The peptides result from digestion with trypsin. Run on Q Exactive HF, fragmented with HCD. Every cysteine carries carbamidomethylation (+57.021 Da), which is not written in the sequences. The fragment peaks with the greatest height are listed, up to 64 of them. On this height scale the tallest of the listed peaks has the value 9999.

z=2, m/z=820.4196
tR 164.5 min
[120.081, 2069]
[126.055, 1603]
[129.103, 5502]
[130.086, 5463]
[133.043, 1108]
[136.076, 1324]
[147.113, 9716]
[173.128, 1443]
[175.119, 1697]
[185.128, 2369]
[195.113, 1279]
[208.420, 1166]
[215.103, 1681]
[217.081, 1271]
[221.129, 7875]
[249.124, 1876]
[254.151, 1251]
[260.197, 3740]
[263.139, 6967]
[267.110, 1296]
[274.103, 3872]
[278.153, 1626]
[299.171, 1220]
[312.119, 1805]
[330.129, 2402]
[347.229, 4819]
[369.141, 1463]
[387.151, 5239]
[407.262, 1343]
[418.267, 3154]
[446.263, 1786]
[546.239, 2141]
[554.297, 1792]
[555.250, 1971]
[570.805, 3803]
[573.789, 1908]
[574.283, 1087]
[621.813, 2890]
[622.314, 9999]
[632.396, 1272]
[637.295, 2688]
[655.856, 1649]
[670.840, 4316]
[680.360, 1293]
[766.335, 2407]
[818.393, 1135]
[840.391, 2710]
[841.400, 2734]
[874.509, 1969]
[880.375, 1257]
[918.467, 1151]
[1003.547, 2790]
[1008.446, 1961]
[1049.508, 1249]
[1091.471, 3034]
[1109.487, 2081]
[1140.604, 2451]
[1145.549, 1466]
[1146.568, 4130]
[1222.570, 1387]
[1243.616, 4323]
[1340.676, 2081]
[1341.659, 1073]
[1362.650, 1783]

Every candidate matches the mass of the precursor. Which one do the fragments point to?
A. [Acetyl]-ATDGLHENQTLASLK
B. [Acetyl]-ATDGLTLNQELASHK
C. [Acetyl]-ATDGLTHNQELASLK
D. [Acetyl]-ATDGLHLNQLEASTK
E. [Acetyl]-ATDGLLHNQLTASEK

Answer: A
b and y ions matched in the spectrum: 20 for A, 7 for B, 13 for C, 9 for D and 7 for E.

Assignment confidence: high
Fragment ions: 129.103 -> y1-H2O; 130.086 -> y1-NH3; 147.113 -> y1; 185.128 -> internal-LA; 215.103 -> b2; 217.081 -> internal-TD; 260.197 -> y2; 267.110 -> internal-HE; 274.103 -> internal-TDG; 312.119 -> b3-H2O; 330.129 -> b3; 347.229 -> y3; 369.141 -> b4-H2O; 387.151 -> b4; 418.267 -> y4; 546.239 -> b10-H2O++; 555.250 -> b10++; 570.805 -> y10++; 632.396 -> y6; 637.295 -> b6; 655.856 -> y12++; 766.335 -> b7; 874.509 -> y8; 880.375 -> b8; 1003.547 -> y9; 1008.446 -> b9; 1091.471 -> b10-H2O; 1109.487 -> b10; 1140.604 -> y10; 1222.570 -> b11